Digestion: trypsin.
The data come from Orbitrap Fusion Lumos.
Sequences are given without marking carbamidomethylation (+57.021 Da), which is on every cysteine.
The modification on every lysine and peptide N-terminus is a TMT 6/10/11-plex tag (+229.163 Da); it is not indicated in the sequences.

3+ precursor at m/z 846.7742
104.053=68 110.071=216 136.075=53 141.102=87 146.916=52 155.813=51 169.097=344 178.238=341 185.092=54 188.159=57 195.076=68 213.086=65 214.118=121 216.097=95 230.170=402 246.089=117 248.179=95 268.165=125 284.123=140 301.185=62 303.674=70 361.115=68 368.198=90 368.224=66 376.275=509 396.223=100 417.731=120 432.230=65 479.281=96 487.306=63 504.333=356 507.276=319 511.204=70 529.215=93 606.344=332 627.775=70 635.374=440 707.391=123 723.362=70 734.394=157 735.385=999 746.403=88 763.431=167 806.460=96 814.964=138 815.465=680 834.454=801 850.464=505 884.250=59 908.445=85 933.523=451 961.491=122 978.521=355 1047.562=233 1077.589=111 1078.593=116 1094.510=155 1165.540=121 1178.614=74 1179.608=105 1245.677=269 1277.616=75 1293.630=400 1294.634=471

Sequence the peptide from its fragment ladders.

For precursor m/z 846.7742 and charge 3+: neutral mass 2537.301 Da.

y ions: C-terminus first, starting mass water plus a proton (19.018):
y1 376.275: +357.257 = K(+229.16)
y2 504.333: +128.058 = Q
y3 635.374: +131.041 = M
y4 763.431: +128.057 = Q
y5 850.464: +87.033 = S
y6 978.521: +128.057 = Q
y7 1077.589: +99.068 = V
y9 1245.677: +168.088 = perhaps A + P (order unknown)
From the final y ion to the whole peptide (MH+): 1292.63 = an open gap

From the N-terminus, the b series, with one proton (1.007) as its origin:
b? 507.276: +506.269 = perhaps N + Y, after taking off the terminal +229.16 (order unknown)
b? 606.344: +99.068 = V
b? 735.385: +129.041 = E
b? 834.454: +99.069 = V
b? 933.523: +99.069 = V
b? 1047.562: +114.039 = N
b? 1178.614: +131.052 = M
b? 1293.630: +115.016 = D

Combined: (506.269 Da)VEVVNMD(168.088 Da)VQSQMQK. These steps give only the mass of each gap.

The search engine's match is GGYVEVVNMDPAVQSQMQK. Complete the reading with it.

- [+229.1629]-GGY: calculated 506.269, observed 506.269
- PA: calculated 168.090, observed 168.088
The peptide's calculated mass is 2537.302 Da.

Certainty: secure
Marked peaks:
- b5, 735.39
- b6, 834.45
- y1, 376.28
- y5, 850.46
- b10 M+1, 1294.63
- b7, 933.52
- y3, 635.37
- whole tag, 230.17
- b10, 1293.63
- y2, 504.33
- y6, 978.52
- int. PA, 169.10
- b4, 606.34
- b3, 507.28
- y9, 1245.68
- b8, 1047.56
- y4, 763.43
- int. DPA, 284.12
- int. PAV, 268.17
- a5, 707.39
- y6-NH3, 961.49
- int. VN, 214.12
- int. NM, 246.09
- y7 M+1, 1078.59
- y7, 1077.59
- b9 M+1, 1179.61
- int. PAVQ, 396.22
- a3, 479.28
- a6, 806.46
- int. QS, 216.10
- y4-NH3, 746.40
- int. PA-CO, 141.10
- b9, 1178.61
- imm. M, 104.05
- int. NMD, 361.12
- int. DP, 213.09
- y2-NH3, 487.31
- int. DP-CO, 185.09
- imm. Y, 136.08